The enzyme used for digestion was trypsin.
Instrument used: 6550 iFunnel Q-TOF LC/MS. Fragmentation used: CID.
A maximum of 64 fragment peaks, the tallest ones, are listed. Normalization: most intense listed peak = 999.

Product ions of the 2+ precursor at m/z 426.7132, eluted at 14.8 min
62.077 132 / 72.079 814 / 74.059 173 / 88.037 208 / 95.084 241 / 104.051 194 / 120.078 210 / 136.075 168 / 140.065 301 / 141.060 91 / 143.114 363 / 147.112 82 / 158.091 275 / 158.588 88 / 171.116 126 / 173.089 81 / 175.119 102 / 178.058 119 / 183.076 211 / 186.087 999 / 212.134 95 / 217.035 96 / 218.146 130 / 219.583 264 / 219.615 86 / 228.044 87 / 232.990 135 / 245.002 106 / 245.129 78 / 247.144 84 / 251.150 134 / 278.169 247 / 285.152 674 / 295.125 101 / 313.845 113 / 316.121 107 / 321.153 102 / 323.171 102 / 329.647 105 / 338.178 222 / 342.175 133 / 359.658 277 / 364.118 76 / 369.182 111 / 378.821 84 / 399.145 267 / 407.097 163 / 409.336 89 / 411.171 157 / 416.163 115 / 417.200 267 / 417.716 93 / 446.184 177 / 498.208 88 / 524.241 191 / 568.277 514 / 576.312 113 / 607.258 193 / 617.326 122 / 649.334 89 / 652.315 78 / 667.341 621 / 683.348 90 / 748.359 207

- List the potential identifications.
  NAVTEYR 0.90

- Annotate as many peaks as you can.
  72.079 -> imm(V), 74.059 -> imm(T), 136.075 -> imm(Y), 158.091 -> a2, 175.119 -> y1, 186.087 -> b2, 285.152 -> b3, 321.153 -> y2-NH3, 338.178 -> y2, 369.182 -> b4-NH3, 417.716 -> parent-H2O 2+, 568.277 -> y4, 649.334 -> y5-H2O, 667.341 -> y5